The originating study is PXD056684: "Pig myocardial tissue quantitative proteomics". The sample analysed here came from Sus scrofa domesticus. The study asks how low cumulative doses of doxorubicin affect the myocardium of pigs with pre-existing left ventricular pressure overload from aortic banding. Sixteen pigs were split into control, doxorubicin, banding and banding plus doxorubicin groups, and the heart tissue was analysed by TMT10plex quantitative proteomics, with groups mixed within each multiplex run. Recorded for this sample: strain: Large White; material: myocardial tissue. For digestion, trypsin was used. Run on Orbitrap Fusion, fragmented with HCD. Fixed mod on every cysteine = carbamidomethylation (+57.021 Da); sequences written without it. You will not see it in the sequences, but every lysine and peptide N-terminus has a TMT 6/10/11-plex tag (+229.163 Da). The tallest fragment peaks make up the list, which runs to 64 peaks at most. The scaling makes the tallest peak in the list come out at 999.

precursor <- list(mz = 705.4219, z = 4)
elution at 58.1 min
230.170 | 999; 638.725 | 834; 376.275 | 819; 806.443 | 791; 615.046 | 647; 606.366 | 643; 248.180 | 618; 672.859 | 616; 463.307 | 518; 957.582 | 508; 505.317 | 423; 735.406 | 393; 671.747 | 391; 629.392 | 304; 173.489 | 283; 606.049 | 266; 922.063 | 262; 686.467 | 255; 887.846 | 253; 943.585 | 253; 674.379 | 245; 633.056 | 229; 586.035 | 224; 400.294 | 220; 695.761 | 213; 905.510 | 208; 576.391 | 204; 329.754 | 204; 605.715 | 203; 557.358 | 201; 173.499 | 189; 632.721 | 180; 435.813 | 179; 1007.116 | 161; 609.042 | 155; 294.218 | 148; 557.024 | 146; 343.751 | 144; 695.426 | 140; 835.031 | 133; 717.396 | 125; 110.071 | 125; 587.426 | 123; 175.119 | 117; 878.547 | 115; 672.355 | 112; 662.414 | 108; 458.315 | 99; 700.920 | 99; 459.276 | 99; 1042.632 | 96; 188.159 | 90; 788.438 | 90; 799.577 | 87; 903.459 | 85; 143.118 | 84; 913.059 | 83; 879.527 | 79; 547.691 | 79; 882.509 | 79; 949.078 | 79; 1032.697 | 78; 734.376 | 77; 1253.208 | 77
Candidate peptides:
* KVLASGKPAESSAVAETEK (99%)
PTMs: only the fixed ones | Theoretical neutral mass: 2817.6623 Da | Explained intensity: 62% | Cleavages seen: 14 of 18 | Protein match: NADH dehydrogenase [ubiquinone] 1 alpha subcomplex subunit 7 (NDUFA7, A0A8W4F7N8) | Stretches of unproven order: S5-K7, P8-E10
Fragment annotation: 230.170 (whole tag) | 638.725 (b(13)+++) | 376.275 (y(1)) | 806.443 (y(5)) | 615.046 (b(12)+++) | 606.366 (y(3)) | 957.582 (b(13)++) | 505.317 (y(2)) | 735.406 (y(4)) | 671.747 (b(14)+++) | 922.063 (b(12)++) | 686.467 (b(7)++) | 586.035 (b(11)+++) | 400.294 (b(3)++) | 695.761 (b(15)+++ M+1) | 905.510 (y(6)) | 557.358 (b(10)+++ M+1) | 435.813 (b(4)++) | 1007.116 (b(14)++) | 294.218 (b(1)++) | 557.024 (b(10)+++) | 343.751 (b(2)++) | 695.426 (b(15)+++) | 835.031 (b(10)++) | 717.396 (y(4)-H2O) | 587.426 (b(1)) | 878.547 (b(11)++) | 700.920 (precursor-H2O++++) | 1042.632 (b(15)++) | 788.438 (y(5)-H2O) | 799.577 (b(3)) | 913.059 (b(12)-H2O++) | 949.078 (b(13)-NH3++)